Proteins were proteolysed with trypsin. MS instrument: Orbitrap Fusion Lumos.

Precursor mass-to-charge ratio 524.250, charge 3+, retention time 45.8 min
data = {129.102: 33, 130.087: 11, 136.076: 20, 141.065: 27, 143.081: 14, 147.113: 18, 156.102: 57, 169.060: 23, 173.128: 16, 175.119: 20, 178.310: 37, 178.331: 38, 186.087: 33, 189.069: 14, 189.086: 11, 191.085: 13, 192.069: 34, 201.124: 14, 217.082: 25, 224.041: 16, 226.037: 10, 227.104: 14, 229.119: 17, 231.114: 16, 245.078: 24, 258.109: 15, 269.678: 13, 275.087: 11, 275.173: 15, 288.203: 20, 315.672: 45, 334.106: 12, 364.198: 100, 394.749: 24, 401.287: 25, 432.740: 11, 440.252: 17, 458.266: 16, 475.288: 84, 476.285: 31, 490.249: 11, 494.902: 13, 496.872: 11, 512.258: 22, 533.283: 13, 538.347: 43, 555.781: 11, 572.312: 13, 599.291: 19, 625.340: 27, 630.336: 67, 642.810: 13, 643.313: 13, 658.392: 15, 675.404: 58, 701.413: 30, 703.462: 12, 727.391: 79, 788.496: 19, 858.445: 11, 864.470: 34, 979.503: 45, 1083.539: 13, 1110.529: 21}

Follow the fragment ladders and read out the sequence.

With m/z 524.250 and charge 3+, the precursor has a neutral mass of 1569.728 Da.

y ladder (C-terminus first), start = water + proton (19.018):
y1 175.119: +156.101 = R
y2 288.203: +113.084 = L/I
y3 401.287: +113.084 = L/I
y4 538.347: +137.060 = H
y5 701.413: +163.066 = Y
y6 864.470: +163.057 = Y
y7 979.503: +115.033 = D
y8 1110.529: +131.026 = M
Difference between MH+ and the last y ion: 460.21 = a gap, not read here

These singly charged ions give only part of the sequence: <460.21>MDYYHLLR. Each L may be isoleucine.

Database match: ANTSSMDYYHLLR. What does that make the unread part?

- ANTSS: calculated 460.192, observed 460.21
Its calculated mass is 1569.725 Da, and the precursor gives 1569.728.

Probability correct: 99%
Peak labels: 979.503 (y7); 538.347 (y4); 864.470 (y6); 186.087 (b2); 701.413 (y5); 401.287 (y3); 169.060 (b2-NH3); 1110.529 (y8); 175.119 (y1); 288.203 (y2); 136.076 (imm Y); 599.291 (y9++); 643.313 (y10++ 13C); 642.810 (y10++); 269.678 (y4++); 334.106 (SMD internal); 555.781 (y8++); 432.740 (y6++); 490.249 (y7++)